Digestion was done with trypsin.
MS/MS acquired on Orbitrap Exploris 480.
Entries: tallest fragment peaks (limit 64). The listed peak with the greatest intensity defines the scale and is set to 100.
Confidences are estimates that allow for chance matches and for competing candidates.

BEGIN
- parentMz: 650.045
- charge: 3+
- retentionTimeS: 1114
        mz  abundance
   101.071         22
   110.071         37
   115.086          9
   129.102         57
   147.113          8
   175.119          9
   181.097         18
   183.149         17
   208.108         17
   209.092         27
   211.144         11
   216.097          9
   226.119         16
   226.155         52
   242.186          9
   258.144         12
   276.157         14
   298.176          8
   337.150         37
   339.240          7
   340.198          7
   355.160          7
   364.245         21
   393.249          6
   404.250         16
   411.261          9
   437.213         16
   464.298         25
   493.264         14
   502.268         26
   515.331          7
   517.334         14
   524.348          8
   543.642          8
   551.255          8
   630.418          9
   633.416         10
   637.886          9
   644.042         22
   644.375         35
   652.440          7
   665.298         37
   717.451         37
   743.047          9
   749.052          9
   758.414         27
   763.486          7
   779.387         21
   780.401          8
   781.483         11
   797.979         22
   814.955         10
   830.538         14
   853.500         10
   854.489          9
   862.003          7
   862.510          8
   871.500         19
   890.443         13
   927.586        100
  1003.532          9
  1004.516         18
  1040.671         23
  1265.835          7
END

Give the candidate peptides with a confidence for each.
- QPQSQNPKLPLSILKEK	near certain, 99%

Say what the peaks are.
101.071 a1 | 129.102 y1-H2O | 147.113 y1 | 183.149 internal LP-CO | 208.108 b2-H2O | 209.092 b2-NH3 | 211.144 internal LP | 216.097 internal QS | 226.119 b2 | 226.155 internal PK | 242.186 internal KL | 258.144 y2-H2O | 276.157 y2 | 298.176 internal PLS | 337.150 b3-NH3 | 339.240 internal PKL | 340.198 internal NPK | 404.250 y3 | 411.261 internal LPLS | 464.298 y8 2+ | 502.268 b9-H2O 2+ | 517.334 y4 | 524.348 internal PLSIL | 551.255 b5-H2O | 630.418 y5 | 633.416 y11 2+ | 644.042 parent-H2O 3+ | 644.375 parent-NH3 3+ | 652.440 internal PLSILK | 665.298 b6-H2O | 717.451 y6 | 797.979 y14 2+ | 830.538 y7 | 853.500 y15-NH3 2+ | 862.003 y15 2+ | 862.510 y15 2+ 13C | 890.443 b8-H2O | 927.586 y8 | 1003.532 b9-H2O | 1004.516 b9-NH3 | 1040.671 y9